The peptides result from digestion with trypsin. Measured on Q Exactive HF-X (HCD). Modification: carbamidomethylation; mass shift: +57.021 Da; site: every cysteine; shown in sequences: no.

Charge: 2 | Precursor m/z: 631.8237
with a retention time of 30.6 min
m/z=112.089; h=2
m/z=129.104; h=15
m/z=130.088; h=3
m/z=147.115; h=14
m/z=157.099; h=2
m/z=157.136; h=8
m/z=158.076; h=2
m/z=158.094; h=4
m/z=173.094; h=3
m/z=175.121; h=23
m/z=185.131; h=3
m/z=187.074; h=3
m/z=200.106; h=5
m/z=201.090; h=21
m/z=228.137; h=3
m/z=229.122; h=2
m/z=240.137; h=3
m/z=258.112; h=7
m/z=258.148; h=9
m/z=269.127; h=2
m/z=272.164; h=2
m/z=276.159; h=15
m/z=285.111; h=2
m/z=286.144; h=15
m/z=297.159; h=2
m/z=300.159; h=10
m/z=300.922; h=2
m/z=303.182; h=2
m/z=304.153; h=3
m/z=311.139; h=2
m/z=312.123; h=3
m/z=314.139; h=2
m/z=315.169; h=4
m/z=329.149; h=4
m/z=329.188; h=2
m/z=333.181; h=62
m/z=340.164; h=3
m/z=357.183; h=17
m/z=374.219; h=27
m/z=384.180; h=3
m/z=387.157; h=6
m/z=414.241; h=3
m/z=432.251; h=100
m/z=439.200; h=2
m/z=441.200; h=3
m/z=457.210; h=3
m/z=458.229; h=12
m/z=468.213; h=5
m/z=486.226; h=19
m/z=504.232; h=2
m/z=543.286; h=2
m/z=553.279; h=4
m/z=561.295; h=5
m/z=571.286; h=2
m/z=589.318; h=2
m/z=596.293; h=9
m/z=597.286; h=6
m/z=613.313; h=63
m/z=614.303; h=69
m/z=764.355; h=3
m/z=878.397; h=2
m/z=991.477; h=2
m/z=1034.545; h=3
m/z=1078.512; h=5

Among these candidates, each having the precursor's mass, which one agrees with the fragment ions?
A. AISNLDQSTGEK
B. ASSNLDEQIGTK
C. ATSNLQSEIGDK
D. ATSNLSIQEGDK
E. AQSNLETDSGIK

A. Matched b and y fragment ions: 8 for A, 2 for B, 5 for C, 3 for D and 3 for E.

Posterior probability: 98%
Peak annotations: 129.10 = y1-H2O | 130.09 = y1-NH3 | 147.12 = y1 | 157.14 = a2 | 185.13 = b2 | 258.15 = y2-H2O | 272.16 = b3 | 276.16 = y2 | 315.17 = y3-H2O | 333.18 = y3 | 357.18 = int LDQ | 504.23 = y5-NH3 | 764.36 = y7 | 991.48 = y9 | 1078.51 = y10